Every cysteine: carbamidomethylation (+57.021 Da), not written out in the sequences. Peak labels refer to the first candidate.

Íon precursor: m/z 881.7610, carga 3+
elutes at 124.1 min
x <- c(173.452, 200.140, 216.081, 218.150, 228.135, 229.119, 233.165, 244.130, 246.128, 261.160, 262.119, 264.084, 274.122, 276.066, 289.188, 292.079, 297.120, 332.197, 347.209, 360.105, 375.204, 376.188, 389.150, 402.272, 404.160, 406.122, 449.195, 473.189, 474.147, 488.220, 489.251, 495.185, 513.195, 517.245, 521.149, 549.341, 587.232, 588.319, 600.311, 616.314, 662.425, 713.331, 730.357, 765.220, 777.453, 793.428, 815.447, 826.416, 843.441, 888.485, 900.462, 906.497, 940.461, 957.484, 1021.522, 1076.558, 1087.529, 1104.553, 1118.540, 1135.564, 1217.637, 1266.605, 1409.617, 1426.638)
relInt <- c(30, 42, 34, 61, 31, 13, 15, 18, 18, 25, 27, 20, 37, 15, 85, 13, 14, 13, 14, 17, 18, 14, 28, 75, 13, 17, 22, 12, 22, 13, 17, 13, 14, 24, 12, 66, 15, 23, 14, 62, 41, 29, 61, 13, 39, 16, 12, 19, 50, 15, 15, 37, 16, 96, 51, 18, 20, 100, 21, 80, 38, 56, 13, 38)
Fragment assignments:
218.150: y2 +AK
289.188: y3 +A
402.272: y4 +L
549.341: y5 +F
662.425: y6 +L
777.453: y7 +D
906.497: y8 +E
1021.522: y9 +D
1135.564: y10 +N
1266.605: y11 +M
1426.638: y12 +C
244.130: b2 +KD
404.160: b3 +C
517.245: b4 +L
616.314: b5 +V
730.357: b6 +N
843.441: b7 +I
900.462: b8 +G
957.484: b9 +G
1104.553: b10 +F
1217.637: b11 +L
200.140: y2-H2O
888.485: y8-H2O
1118.540: y10-NH3
1409.617: y12-NH3
713.331: b6-NH3
826.416: b7-NH3
940.461: b9-NH3
1087.529: b10-NH3
600.311: b11-H2O²⁺
489.251: a4
588.319: a5
815.447: a7
1076.558: a10
228.135: NI internal
229.119: DL internal
233.165: FL-CO internal
246.128: CL-CO internal
261.160: FL internal
262.119: GGF internal
264.084: CM-CO internal
274.122: CL internal
276.066: DC internal
292.079: CM internal
332.197: FLA internal
360.105: DED internal
375.204: IGGF internal
376.188: DLF internal
389.150: DCL internal
406.122: CMN internal
473.189: DEDL internal
474.147: NDED internal
488.220: DCLV internal
521.149: CMND internal
Hits:
1) KDCLVNIGGFLCMNDEDLFLAAK (0.99)
Mods: only the fixed ones | Theoretical neutral mass: 2642.2543 Da | Organism: Fusobacterium nucleatum

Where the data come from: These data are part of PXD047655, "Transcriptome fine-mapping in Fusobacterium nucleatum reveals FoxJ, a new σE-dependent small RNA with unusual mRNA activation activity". Sample: Fusobacterium nucleatum subsp. nucleatum ATCC 23726. Sample conditions: strain: ATCC 23726; material: cells; genome: NZ_CP028109.1. Digestion of the proteins employed trypsin. Fragment spectra were generated by HCD and measured on Orbitrap Fusion.